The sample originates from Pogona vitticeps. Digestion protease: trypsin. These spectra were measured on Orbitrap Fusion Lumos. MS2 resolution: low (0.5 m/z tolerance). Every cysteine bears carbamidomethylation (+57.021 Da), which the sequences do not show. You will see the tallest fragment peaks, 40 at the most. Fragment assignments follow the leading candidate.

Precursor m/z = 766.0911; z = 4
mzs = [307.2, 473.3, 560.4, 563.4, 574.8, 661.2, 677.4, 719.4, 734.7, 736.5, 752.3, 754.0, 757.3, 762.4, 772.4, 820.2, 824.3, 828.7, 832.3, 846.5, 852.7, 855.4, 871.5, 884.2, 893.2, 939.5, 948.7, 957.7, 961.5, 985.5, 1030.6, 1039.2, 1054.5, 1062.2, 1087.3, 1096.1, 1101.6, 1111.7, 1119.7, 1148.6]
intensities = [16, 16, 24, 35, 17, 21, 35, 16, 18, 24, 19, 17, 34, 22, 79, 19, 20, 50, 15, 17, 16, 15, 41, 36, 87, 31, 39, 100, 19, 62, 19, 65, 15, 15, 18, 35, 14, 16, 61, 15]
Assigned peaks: y2 +CK = 307.2, y5 +GAQ = 563.4, y6 +N = 677.4, y7 +F = 824.3, y8 +D = 939.5, y9 +D = 1054.5, y12^2 +RCT = 736.5, y14^2 +LA = 828.7, y15^2 +E = 893.2, y16^2 +E = 957.7, y17^2 +Y = 1039.2, y18^2 +N = 1096.1, b4 = 473.3, b5 +S = 560.4, b7 +PD = 772.4, b8 +V = 871.5, b9 +N = 985.5, b10 +Y = 1148.6, b10^2 = 574.8, b18^2 = 1062.2, b19^2 +D = 1119.7, b22^3 +FNG = 852.7
Potential peptides:
1. KMNVSPDVNYEELARCTDDFNGAQCK - 0.99
Mods: only the fixed ones; Formula: C126H197N37O46S3; Monoisotopic mass: 3060.3376 Da; Cleavages seen: 16 of 25; Organism: Pogona vitticeps; Precursor neutral mass: 3060.335 Da; Order not fixed by the main ion series: K1-V4, P6-D7, L13-A14, R15-T17, A23-Q24, C25-K26